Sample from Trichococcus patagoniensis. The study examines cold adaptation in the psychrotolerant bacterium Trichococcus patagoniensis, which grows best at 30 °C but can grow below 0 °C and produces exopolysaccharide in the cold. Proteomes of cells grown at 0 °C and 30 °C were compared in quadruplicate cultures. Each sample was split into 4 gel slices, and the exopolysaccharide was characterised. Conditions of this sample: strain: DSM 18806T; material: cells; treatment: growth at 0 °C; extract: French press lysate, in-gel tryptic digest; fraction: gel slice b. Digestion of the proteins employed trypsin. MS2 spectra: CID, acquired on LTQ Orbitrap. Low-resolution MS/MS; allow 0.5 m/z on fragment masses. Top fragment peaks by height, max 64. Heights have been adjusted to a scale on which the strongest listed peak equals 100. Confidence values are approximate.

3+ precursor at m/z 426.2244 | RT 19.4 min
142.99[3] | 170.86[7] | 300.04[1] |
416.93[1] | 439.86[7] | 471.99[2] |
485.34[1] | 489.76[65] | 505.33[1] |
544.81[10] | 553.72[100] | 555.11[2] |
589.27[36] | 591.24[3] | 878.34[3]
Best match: VAEVPFESDRK
Confidence: 99%
Modifications: none | Chemical formula: C56H89N15O19 | Monoisotopic mass: 1275.6459 Da | Matched intensity: 69% | Protein: P-type Ca(2+) transporter (C8U37_10563, A0A2T5IMW7) | Taxon: Trichococcus patagoniensis
Annotated peaks:
142.99: a2
170.86: b2
300.04: b3
439.86: y7^2
544.81: y9-H2O^2
553.72: y9^2
589.27: y10^2
878.34: y7